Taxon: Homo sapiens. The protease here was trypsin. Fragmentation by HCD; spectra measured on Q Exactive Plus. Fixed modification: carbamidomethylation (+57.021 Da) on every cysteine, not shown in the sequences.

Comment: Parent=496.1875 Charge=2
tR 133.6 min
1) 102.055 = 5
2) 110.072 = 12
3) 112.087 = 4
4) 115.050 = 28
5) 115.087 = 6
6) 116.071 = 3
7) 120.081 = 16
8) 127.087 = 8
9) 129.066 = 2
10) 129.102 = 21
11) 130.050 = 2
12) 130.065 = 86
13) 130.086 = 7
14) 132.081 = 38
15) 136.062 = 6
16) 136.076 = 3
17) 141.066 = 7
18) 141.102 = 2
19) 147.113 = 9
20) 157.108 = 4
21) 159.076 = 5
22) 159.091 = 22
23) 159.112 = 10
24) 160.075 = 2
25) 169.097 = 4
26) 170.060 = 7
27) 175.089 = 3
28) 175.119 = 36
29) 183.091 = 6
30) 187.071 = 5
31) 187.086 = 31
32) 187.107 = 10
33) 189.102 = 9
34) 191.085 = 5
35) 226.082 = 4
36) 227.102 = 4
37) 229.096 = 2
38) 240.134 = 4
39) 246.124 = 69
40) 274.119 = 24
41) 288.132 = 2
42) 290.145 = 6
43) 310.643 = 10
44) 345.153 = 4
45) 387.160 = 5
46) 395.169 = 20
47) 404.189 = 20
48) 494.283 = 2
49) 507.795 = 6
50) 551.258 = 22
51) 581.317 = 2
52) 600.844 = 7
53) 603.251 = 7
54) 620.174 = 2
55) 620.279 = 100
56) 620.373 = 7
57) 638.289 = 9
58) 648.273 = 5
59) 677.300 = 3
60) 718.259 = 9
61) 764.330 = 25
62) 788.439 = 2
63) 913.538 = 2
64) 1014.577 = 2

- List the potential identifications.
  #1 SWS(+79.97)FNDR (very high)

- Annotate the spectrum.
  imm(R-NH3) (112.087); imm(F) (120.081); y1-H2O (157.108); imm(W) (159.091); y1 (175.119); a2 (246.124); b2 (274.119); y2 (290.145); y5-H3PO4(2+) (310.643); y3-NH3 (387.160); y3 (404.189); y4 (551.258); y5-H3PO4 (620.279); y5 (718.259)

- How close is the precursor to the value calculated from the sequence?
  From the calculated m/z, 496.1871, an error of +0.8 ppm follows.